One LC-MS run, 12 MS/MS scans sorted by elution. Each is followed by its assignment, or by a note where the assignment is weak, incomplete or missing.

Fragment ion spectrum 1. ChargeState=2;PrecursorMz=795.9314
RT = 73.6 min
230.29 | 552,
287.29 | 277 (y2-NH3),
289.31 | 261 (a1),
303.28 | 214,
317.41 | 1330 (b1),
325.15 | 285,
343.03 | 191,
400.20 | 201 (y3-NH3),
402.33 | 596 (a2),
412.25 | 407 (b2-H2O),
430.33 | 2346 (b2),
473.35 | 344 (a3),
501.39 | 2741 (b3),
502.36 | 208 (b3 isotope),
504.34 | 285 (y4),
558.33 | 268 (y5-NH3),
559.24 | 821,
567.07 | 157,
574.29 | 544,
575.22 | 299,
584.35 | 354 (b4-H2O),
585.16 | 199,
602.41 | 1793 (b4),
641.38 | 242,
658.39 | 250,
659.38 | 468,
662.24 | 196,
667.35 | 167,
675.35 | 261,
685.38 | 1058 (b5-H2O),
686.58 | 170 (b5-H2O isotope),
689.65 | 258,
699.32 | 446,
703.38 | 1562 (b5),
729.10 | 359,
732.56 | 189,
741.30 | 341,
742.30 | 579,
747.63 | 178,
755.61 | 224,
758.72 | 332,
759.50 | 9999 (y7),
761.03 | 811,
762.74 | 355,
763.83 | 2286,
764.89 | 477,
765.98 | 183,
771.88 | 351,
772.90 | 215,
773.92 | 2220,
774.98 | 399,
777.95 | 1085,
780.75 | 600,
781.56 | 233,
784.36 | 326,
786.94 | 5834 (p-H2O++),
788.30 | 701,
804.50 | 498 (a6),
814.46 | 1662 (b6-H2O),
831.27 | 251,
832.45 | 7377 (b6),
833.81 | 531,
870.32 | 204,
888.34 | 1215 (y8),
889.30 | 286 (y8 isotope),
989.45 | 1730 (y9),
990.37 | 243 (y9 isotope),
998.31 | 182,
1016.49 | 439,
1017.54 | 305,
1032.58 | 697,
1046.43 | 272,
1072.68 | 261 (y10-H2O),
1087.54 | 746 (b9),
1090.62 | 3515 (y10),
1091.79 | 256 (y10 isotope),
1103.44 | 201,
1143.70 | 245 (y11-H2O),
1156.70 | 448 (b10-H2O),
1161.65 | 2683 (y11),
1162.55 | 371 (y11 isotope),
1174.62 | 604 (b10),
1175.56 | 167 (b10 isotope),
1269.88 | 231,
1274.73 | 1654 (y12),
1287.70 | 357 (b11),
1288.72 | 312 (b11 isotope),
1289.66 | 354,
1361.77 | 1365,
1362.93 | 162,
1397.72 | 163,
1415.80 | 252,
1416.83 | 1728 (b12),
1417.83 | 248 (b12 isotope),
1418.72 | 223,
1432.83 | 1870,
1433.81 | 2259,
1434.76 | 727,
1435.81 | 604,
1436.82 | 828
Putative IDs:
#1 [+229.1629]-SLATTEPSASLER, very high
Formula: C64[13C]4H116N17[15N]O25; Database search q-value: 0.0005; Precursor neutral mass: 1589.848 Da

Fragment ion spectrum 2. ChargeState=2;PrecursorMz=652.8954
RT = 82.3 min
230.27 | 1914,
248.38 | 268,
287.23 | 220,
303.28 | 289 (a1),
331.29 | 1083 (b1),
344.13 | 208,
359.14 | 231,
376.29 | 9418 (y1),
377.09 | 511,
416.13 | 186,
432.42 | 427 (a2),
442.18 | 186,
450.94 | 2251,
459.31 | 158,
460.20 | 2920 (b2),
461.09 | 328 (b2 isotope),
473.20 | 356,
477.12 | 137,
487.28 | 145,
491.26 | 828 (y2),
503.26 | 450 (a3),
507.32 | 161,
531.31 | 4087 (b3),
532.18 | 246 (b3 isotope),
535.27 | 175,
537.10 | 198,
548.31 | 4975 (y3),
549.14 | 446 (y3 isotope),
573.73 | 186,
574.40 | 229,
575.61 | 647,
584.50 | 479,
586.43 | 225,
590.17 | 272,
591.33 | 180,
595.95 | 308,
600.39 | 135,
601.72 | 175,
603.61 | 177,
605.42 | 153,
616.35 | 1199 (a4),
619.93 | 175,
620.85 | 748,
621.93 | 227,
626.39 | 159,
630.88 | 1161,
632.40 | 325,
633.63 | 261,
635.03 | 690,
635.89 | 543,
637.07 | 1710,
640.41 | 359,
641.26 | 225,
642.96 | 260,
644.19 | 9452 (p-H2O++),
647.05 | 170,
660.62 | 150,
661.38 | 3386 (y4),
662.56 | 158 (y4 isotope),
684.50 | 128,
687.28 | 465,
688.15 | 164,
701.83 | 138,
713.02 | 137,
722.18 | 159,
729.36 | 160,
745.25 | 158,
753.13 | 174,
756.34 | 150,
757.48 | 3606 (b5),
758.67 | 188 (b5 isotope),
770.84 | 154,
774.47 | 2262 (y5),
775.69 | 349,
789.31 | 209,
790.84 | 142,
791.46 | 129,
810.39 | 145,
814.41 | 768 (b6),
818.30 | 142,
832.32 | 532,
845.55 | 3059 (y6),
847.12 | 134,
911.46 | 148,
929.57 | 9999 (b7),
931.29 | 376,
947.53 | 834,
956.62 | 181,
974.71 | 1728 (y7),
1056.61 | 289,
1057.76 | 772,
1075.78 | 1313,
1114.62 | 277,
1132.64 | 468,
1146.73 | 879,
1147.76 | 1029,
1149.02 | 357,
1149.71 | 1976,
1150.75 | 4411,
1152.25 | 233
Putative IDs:
#1 [+229.1629]-TQ[+0.9840]AILGDK[+229.1629], very high
Formula: C52[13C]8H103N11[15N]2O18; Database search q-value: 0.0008; Precursor neutral mass: 1303.776 Da

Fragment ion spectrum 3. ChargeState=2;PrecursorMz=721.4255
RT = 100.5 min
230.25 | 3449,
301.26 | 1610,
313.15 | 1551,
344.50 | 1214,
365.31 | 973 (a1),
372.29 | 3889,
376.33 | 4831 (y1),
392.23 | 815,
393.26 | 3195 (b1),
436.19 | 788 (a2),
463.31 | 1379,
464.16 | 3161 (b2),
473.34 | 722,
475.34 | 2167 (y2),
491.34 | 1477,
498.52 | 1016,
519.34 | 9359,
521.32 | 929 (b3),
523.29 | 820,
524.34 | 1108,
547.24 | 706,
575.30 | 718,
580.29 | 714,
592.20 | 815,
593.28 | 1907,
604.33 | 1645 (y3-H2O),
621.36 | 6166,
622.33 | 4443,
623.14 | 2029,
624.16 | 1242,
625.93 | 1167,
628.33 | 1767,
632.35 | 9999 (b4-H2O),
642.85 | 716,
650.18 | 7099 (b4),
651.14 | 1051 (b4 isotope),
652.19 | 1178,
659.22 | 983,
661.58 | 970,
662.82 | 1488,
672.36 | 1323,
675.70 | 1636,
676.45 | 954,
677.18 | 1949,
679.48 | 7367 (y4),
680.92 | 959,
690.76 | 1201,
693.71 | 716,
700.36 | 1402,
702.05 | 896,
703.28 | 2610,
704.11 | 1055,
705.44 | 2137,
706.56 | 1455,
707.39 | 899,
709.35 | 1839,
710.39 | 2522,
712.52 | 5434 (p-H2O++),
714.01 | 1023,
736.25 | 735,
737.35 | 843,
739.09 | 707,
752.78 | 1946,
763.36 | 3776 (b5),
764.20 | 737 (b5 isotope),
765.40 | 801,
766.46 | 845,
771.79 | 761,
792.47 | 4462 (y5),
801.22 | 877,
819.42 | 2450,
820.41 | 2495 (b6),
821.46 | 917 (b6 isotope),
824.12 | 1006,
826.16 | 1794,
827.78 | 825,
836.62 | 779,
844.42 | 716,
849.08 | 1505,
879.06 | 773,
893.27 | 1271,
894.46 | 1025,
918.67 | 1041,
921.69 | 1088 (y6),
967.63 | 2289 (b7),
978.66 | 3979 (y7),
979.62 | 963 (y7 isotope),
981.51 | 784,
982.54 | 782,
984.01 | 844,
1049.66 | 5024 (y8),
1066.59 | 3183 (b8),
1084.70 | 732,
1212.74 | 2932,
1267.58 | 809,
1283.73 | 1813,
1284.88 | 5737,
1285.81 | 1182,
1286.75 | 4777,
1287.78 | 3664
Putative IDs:
#1 [+229.1629]-YAGEIGFVK[+229.1629], very high
Formula: C63[13C]8H110N12[15N]2O17; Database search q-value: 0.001; Precursor neutral mass: 1440.836 Da

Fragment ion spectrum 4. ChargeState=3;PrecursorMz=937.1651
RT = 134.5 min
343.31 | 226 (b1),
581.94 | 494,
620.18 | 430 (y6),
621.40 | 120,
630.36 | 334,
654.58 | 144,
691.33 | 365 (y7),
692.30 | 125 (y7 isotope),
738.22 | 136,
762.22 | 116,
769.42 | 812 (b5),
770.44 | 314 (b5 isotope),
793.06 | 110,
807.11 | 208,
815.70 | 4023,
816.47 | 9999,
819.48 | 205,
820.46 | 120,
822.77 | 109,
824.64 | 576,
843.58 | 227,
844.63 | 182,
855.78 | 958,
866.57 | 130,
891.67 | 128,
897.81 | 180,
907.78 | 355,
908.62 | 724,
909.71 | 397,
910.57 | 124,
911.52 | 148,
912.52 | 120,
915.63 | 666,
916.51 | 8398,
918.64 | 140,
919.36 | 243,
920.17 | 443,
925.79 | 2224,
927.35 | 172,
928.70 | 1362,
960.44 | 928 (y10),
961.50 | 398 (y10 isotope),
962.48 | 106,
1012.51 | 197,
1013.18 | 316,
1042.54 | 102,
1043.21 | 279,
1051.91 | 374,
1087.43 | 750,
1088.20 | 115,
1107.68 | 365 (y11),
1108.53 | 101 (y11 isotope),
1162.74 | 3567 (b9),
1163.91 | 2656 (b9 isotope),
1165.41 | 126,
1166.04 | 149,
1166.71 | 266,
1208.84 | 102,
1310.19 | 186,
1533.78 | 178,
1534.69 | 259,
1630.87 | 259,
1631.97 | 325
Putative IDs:
#1 [+229.1629]-LPLTDPAPQPPPM[+15.9949]TFPTAAGTSEAR with an M+1 precursor, high
Formula: C122[13C]4H199N30[15N]O39S; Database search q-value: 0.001; Precursor neutral mass: 2808.473 Da (M+1 peak)

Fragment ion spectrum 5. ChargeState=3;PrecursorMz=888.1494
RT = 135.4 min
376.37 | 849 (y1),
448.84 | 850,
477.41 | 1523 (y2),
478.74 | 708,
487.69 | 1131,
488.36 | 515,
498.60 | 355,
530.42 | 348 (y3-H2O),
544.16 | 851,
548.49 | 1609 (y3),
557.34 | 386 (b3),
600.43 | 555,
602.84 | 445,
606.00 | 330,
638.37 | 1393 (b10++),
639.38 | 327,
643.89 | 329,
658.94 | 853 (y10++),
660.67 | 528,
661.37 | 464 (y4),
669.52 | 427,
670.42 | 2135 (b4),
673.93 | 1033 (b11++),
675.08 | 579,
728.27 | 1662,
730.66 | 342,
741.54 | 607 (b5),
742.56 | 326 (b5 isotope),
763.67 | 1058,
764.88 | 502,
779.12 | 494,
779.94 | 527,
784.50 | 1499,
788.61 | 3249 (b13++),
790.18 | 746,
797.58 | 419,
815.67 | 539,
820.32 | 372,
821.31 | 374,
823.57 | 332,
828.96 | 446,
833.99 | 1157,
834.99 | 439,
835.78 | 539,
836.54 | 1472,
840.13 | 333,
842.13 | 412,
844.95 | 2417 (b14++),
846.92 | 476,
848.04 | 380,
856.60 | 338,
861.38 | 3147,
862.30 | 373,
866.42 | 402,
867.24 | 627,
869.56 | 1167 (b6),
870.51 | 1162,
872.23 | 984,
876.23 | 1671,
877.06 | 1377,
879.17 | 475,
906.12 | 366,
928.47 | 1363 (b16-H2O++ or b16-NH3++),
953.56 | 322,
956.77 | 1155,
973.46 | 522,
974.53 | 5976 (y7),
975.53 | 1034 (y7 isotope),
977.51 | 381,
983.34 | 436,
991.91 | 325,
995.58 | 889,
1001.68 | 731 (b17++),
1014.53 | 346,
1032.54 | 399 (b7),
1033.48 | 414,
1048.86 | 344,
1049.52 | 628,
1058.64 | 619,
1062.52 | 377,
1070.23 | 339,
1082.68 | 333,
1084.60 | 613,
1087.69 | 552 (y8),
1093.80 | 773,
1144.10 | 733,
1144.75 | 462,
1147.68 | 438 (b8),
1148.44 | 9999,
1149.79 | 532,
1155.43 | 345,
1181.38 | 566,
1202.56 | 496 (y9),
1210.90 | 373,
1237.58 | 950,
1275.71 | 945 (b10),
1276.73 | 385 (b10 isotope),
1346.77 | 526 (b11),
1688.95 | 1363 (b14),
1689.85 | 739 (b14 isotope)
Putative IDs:
#1 [+229.1629]-DVLIAQYDGAANDLPSQ[+0.9840]LATK[+229.1629], very high
Formula: C112[13C]8H194N26[15N]2O39; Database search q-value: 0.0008; Precursor neutral mass: 2661.426 Da

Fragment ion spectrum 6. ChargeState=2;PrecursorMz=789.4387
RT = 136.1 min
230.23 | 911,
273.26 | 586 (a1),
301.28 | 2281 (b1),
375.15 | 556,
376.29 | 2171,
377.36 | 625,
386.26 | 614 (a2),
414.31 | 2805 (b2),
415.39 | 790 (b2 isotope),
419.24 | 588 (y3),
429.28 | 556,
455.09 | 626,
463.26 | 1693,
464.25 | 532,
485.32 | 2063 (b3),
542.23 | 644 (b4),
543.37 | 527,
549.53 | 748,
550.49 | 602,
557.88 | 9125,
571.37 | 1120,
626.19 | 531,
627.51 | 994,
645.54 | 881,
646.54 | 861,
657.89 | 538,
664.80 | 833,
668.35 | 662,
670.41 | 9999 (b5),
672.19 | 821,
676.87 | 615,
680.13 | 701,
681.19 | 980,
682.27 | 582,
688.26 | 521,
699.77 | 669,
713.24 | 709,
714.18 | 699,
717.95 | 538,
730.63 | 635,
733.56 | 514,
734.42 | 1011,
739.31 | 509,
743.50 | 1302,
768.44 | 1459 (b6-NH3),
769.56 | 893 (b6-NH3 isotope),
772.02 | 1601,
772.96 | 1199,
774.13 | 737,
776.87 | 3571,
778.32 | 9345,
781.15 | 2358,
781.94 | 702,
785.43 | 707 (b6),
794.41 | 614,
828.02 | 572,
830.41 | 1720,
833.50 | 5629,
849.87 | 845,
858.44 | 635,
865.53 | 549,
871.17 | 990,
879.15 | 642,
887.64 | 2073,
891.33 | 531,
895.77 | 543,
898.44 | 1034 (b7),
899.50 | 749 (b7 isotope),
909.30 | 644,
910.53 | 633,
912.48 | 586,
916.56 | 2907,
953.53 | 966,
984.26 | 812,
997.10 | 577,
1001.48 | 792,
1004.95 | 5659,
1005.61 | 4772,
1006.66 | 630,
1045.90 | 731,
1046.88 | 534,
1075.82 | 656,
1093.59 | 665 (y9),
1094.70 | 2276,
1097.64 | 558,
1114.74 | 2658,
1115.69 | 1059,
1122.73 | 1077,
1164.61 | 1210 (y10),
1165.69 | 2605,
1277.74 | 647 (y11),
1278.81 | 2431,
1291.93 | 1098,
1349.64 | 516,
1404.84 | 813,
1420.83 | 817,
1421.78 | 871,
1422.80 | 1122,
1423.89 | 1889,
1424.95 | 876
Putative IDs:
#1 [+229.1629]-ALAGQDIFNMLR, very high
Formula: C67[13C]4H117N18[15N]O19S; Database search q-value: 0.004; Precursor neutral mass: 1576.863 Da

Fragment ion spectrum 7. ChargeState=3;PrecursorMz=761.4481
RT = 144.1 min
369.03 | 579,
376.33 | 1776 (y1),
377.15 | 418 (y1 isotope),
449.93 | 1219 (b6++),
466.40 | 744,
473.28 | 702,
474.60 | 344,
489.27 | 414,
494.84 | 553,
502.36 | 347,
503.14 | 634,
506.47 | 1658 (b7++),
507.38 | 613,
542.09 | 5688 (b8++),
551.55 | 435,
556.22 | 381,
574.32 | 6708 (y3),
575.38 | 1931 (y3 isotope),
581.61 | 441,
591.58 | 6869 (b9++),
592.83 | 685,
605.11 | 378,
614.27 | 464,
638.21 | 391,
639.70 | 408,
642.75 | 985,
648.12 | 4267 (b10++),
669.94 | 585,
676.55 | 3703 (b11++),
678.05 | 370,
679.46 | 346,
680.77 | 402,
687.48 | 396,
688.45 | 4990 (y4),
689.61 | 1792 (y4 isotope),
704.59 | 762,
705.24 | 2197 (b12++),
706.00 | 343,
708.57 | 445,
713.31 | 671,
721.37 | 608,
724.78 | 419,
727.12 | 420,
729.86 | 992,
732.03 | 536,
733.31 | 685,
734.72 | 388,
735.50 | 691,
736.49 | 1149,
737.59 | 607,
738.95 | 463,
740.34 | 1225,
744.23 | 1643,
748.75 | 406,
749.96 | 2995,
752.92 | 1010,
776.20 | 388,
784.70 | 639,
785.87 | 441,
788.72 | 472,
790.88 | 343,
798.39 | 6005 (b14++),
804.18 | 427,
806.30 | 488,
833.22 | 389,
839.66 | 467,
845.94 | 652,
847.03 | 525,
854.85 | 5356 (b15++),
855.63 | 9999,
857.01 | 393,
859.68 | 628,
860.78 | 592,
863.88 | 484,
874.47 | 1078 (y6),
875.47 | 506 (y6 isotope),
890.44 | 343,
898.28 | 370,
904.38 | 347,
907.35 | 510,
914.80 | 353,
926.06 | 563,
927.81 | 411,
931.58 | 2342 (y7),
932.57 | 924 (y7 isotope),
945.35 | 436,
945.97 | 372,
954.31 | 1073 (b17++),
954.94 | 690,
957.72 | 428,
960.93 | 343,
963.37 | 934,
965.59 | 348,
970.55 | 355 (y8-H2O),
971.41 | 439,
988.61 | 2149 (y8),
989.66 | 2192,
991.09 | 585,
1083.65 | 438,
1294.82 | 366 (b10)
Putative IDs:
#1 [+229.1629]-HIAAYLLAVLGGN[+0.9840]ANPTK[+229.1629], moderate
#2 [+229.1629]-HIAAYLLAVLGGNAN[+0.9840]PTK[+229.1629], very low
Precursor neutral mass: 2281.322 Da

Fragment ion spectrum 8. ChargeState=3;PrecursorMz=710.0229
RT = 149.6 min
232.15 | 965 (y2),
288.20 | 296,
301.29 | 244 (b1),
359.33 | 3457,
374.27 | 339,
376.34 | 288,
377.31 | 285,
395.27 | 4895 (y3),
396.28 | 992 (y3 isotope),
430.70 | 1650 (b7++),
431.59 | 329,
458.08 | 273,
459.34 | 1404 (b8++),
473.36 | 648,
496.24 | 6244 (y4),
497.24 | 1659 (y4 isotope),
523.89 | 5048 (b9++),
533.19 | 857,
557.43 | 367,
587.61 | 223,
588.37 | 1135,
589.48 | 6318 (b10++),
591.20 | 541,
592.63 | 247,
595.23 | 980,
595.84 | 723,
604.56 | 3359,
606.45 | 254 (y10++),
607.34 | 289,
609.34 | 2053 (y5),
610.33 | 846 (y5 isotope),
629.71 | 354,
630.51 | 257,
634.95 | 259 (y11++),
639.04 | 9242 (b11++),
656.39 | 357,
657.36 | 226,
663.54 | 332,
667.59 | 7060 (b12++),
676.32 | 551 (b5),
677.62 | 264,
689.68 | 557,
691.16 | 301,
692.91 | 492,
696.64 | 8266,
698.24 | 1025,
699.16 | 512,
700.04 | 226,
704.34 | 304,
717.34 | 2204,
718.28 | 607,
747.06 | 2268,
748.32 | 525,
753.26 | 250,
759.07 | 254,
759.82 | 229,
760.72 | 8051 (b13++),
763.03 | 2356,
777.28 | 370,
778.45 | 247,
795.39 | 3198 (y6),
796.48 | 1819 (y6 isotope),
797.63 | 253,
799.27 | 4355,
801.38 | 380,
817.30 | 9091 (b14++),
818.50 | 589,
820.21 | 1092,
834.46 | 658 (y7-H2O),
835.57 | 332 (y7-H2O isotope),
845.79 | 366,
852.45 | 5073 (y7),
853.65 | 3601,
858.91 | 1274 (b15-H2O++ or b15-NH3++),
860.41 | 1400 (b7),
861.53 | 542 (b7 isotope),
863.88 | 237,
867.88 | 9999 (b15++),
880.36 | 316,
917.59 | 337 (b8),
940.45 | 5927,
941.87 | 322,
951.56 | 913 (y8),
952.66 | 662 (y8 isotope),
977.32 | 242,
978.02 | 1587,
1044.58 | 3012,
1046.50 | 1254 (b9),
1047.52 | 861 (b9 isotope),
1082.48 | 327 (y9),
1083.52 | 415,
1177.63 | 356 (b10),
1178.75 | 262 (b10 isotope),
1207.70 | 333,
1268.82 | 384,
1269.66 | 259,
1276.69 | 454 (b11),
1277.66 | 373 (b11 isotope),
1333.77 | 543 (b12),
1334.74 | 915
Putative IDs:
#1 [+229.1629]-ASC[+57.0215]GAALGEMVGWLTYGR, very high
Formula: C90[13C]4H147N24[15N]O27S2; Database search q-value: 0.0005; Precursor neutral mass: 2127.047 Da

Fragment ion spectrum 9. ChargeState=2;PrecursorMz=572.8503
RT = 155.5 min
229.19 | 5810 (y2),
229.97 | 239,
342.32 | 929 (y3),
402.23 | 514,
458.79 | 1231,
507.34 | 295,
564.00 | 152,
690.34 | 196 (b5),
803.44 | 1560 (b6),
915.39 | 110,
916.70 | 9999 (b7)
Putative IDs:
#1 [+229.1629]-FGANAILPI, high
Formula: C52[13C]4H90N11[15N]O13; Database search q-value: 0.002; Precursor neutral mass: 1143.686 Da

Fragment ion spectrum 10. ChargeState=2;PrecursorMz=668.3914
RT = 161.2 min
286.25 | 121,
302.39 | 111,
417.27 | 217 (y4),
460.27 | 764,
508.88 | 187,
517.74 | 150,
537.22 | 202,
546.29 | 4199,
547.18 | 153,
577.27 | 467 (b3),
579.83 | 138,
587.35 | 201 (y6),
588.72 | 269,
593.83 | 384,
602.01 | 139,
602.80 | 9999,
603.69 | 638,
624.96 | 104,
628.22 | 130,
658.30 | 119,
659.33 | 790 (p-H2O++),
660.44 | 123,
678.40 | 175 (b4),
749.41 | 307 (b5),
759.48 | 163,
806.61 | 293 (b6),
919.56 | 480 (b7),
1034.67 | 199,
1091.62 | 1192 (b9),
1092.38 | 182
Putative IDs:
#1 [+229.1629]-YLATAGLDGLL, very high
Formula: C59[13C]4H103N12[15N]O18; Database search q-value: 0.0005; Precursor neutral mass: 1334.768 Da

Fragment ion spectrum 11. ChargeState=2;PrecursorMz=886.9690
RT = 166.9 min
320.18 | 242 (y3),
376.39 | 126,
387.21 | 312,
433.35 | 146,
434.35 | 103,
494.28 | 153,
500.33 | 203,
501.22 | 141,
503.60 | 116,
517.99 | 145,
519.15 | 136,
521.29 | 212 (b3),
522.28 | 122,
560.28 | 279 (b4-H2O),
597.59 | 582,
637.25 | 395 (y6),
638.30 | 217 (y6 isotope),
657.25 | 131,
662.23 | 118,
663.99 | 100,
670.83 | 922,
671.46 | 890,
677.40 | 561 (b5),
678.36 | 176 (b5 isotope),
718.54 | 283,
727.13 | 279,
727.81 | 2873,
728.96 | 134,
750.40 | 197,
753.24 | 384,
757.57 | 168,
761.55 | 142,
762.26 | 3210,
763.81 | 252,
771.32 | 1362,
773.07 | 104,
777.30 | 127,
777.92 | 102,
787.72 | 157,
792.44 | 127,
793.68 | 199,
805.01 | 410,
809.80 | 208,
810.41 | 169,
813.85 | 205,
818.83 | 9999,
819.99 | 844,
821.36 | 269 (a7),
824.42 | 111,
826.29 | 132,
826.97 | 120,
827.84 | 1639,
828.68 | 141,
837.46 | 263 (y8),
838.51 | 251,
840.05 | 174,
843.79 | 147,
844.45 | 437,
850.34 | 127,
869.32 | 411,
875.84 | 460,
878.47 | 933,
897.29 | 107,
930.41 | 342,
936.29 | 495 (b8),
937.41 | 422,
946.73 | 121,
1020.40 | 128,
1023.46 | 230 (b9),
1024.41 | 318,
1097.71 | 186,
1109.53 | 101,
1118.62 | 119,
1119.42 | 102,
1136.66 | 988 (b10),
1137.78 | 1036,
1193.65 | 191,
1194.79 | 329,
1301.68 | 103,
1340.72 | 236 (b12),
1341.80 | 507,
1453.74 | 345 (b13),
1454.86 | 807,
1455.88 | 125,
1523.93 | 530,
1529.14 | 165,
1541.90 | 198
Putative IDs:
#1 [+229.1629]-SGFGVDGSSIGFLSIT, high
Formula: C77[13C]4H126N17[15N]O26; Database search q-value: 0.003; Precursor neutral mass: 1771.923 Da

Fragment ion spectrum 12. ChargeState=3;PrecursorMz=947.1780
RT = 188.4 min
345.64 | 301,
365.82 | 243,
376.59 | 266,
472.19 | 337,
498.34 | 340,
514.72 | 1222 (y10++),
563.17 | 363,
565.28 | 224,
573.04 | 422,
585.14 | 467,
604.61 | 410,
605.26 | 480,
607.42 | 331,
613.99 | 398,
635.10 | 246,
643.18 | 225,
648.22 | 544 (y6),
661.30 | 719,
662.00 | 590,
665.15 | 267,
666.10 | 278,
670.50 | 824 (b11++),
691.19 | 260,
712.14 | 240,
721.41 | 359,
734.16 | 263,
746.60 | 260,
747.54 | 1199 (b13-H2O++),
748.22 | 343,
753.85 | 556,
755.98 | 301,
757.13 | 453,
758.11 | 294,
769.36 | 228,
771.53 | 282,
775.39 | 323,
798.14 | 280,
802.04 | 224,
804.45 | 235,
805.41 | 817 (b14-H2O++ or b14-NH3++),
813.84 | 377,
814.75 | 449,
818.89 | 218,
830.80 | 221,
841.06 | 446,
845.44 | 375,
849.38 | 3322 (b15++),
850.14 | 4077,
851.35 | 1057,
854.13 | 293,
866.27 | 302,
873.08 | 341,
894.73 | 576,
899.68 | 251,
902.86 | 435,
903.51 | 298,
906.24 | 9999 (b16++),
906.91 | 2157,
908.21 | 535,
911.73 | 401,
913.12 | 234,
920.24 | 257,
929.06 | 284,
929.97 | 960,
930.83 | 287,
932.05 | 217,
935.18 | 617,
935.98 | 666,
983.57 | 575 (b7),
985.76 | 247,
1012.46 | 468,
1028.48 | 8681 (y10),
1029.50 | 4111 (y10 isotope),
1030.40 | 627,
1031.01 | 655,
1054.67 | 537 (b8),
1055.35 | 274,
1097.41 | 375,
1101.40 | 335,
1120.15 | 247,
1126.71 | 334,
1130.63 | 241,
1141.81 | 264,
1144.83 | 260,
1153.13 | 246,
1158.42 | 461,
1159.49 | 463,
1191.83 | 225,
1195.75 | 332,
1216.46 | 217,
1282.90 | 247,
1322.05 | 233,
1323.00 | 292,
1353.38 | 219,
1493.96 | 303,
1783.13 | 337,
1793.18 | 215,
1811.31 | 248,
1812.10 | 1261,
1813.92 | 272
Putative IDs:
#1 [+229.1629]-DADLLLLAATLTADALPPDAPSAM[+15.9949]AR with an M+1 precursor, high
Formula: C121[13C]4H209N30[15N]O41S; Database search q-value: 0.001; Precursor neutral mass: 2838.512 Da (M+1 peak)

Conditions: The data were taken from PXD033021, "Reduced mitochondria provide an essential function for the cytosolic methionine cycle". Organism: Paratrimastix pyriformis. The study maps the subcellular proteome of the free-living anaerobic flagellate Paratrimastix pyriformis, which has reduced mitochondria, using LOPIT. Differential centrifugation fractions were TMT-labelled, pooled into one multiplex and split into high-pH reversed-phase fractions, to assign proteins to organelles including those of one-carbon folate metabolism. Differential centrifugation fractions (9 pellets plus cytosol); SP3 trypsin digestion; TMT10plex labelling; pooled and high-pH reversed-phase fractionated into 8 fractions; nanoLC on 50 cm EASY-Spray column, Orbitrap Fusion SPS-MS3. Conditions of this sample: material: cells; tmt channels: differential centrifugation subcellular fractions (LOPIT). The proteins were cleaved with trypsin. The instrument was Orbitrap Fusion, and the fragmentation method was CID. Fragments were measured at unit resolution, so match them within 0.5 m/z.